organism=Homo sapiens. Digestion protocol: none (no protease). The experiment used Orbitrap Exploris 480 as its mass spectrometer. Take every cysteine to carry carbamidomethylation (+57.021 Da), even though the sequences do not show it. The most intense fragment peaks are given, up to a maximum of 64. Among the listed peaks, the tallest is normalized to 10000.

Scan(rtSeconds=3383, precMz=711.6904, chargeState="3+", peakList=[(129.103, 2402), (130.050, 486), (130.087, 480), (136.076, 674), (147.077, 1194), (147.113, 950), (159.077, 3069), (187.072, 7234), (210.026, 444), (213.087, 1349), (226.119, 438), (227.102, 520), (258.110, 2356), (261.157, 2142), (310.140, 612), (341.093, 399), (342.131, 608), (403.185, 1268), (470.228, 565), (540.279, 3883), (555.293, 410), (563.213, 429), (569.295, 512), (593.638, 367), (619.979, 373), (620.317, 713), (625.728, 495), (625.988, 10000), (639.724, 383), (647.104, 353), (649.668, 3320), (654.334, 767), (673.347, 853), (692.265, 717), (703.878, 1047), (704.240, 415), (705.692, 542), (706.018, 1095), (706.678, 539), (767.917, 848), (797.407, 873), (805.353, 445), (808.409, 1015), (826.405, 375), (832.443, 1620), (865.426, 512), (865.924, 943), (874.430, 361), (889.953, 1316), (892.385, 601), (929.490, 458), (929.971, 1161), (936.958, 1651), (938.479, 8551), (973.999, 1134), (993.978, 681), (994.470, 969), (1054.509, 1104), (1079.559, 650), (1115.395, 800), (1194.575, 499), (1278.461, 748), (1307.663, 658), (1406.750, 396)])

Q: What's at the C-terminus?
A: It is lysine (K).

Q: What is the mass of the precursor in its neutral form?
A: The expression (m/z − 1.00728) × 3 evaluates to 2132.049 Da.

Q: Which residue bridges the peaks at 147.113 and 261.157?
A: A residue mass of 114.043, that of asparagine (N), matches the observed gap of 114.044.

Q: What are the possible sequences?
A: DAAPDEKVLDSGFREIENK
Match probability: 0.99
Close rivals: nothing close

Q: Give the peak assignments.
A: y1-H2O = 129.103; y1-NH3 = 130.087; y1 = 147.113; a2 = 159.077; b2 = 187.072; PD internal = 213.087; b3 = 258.110; y2 = 261.157; PDE internal = 342.131; PDEK internal = 470.228; y9++ = 540.279; PDEKV internal = 569.295; y16+++ = 625.988; y17+++ = 649.668; y11++ = 654.334; y18+++ = 673.347; parent-H2O+++ = 705.692; parent-NH3+++ = 706.018; y13++ = 767.917; b8 = 826.405; y14++ = 832.443; y15++ = 889.953; y16-NH3++ = 929.971; b17++ = 936.958; y16++ = 938.479; y17++ = 973.999; b18++ = 993.978; b10 = 1054.509; y9 = 1079.559; y10 = 1194.575; y11 = 1307.663